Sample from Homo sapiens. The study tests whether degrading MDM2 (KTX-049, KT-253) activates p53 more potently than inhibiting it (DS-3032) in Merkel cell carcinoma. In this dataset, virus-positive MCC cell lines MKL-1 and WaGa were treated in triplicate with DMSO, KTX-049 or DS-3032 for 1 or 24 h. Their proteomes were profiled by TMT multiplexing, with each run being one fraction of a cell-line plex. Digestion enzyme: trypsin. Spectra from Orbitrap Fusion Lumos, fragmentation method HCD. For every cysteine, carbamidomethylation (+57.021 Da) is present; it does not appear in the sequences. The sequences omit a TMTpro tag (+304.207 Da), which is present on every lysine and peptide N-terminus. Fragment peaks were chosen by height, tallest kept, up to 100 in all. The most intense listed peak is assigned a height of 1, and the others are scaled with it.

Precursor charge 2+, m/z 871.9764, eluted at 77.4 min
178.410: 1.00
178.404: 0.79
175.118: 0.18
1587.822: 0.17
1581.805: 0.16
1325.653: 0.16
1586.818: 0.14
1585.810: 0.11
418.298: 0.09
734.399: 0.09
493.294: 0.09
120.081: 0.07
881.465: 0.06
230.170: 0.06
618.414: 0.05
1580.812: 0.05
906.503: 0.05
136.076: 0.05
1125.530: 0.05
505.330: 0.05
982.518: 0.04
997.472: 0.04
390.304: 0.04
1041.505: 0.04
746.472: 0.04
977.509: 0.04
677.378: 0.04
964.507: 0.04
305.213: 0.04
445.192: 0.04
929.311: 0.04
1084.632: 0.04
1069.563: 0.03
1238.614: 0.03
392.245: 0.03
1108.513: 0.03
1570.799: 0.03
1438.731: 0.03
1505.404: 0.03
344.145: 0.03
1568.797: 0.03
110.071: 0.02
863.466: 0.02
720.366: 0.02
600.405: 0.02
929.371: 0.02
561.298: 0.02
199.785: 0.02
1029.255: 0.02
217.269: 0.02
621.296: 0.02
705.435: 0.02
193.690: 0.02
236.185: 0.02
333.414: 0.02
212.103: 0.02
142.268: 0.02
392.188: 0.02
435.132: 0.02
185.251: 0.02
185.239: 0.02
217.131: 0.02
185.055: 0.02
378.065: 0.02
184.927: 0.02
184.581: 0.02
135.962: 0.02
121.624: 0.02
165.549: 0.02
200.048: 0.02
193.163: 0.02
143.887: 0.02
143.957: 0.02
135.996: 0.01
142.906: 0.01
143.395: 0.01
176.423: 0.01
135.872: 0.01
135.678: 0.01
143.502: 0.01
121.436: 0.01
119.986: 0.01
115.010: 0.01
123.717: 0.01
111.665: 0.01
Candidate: LSIQCYLSALDR
Estimated confidence: 99%
Chemical formula: C70[13C]7H128N18[15N]2O23S | Theoretical neutral mass: 1741.9357 Da | Source protein: Hydroxymethylglutaryl-CoA synthase, cytoplasmic (HMGCS1, Q01581) | Position in protein: 220-231 | Measured neutral mass: 1741.938 Da | Order not fixed by the main ion series: S8-D11
What each peak is: y1 (175.12), y5 (561.30), y8 (997.47), y9 (1125.53), y10 (1238.61), y11 (1325.65), b1 (418.30), b2 (505.33), b3 (618.41), b4 (746.47), b5 (906.50), b6 (1069.56), y9-NH3 (1108.51), b3-H2O (600.41), a1 (390.30), prec-NH3++ (863.47), immonium Y (136.08), cleaved tag (305.21)